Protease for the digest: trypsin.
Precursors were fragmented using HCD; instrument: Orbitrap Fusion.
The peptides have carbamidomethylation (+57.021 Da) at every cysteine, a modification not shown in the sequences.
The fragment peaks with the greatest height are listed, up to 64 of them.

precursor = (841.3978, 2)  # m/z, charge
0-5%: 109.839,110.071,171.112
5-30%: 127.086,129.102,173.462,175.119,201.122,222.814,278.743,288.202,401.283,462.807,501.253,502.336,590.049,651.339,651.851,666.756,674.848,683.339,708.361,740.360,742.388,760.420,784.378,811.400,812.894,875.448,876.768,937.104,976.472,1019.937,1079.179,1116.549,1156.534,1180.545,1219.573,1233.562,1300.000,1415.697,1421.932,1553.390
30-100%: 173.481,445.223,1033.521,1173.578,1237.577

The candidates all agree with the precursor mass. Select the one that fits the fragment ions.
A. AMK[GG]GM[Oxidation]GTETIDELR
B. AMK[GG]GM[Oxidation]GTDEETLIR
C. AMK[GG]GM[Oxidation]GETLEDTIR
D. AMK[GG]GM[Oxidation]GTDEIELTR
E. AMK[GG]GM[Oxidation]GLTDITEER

Candidate B. Matched ions (b and y): 8 for A, 11 for B, 7 for C, 8 for D and 6 for E.

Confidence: 99%
Annotation: 175.119 = y1, 288.202 = y2, 401.283 = y3, 445.223 = b3, 502.336 = y4, 708.361 = y12-CH4SO++, 740.360 = y12++, 760.420 = y6, 875.448 = y7, 1033.521 = y9, 1116.549 = y10-CH4SO, 1173.578 = y11-CH4SO, 1180.545 = y10, 1219.573 = y11-H2O, 1237.577 = y11